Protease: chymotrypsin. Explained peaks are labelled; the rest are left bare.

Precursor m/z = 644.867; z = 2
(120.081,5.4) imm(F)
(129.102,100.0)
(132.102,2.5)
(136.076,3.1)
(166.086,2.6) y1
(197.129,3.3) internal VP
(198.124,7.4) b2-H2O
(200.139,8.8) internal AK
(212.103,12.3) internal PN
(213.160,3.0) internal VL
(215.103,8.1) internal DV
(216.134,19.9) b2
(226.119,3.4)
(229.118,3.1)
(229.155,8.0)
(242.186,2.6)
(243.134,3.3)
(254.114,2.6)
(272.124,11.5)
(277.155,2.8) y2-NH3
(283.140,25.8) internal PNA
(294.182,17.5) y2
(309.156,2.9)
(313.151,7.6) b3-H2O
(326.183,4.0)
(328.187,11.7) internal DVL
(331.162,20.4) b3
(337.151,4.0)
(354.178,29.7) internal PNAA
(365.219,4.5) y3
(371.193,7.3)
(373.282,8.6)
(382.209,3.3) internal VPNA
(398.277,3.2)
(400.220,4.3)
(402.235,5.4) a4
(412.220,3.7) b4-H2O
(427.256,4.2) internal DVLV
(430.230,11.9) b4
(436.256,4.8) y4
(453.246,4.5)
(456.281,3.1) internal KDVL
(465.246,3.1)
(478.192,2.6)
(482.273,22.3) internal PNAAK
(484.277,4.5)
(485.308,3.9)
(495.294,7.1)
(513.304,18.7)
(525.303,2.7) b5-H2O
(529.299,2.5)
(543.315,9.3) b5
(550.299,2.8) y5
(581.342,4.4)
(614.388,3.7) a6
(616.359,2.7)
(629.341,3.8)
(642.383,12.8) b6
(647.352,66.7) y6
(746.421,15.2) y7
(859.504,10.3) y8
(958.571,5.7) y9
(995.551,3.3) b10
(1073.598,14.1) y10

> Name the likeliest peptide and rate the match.
SKDVLVPNAAKF (almost certain, 99%)